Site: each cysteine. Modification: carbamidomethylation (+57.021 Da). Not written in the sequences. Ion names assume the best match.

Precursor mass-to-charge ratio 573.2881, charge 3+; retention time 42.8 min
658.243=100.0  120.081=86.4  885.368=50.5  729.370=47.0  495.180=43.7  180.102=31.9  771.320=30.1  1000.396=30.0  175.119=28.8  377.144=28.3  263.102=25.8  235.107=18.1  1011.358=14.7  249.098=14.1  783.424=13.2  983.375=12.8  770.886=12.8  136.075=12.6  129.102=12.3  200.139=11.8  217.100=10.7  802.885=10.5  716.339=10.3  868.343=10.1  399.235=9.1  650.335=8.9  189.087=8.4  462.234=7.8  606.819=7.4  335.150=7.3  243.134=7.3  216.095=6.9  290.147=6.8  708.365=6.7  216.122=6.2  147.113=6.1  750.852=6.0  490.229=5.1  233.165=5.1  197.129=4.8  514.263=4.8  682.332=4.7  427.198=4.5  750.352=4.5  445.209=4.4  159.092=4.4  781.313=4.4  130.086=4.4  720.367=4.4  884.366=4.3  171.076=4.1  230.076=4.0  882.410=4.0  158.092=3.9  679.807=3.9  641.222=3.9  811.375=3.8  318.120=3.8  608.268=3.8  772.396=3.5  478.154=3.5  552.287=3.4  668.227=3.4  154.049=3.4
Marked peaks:
* 158.092 = y1-NH3
* 175.119 = y1
* 197.129 = b2-CH4SO
* 290.147 = y2
* 490.229 = y4
* 606.819 = y10++
* 650.335 = b12++
* 720.367 = y13-H2O++
* 729.370 = y13++
* 770.886 = y14-CH4SO++
* 802.885 = y14++
Peptide call: IM(+15.99)GTSPLQIDRAEDR
Confidence: highly likely, 90%
Mods: oxidation on M2; Precursor error: -2.3 ppm; Bonds covered: 7 of 14; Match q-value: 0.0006; Measured neutral mass: 1716.842 Da; Residues whose order the peaks leave open: G3-S5, P6-R11
Looks chimeric with: FDNLYCCR (2+), giving b2 263.102, y2 335.150, b3 377.144, y3 495.180, y4 658.243, y6 885.368, y7 1000.396

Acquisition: Source species: Mus musculus. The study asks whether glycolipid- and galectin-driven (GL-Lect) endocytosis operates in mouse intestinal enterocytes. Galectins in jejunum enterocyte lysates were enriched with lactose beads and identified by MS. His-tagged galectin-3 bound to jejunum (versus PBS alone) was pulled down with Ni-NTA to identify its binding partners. Conditions of this sample: strain: C57BL/6; material: jejunum enterocytes. Proteins were proteolysed with trypsin. Fragmentation method: HCD.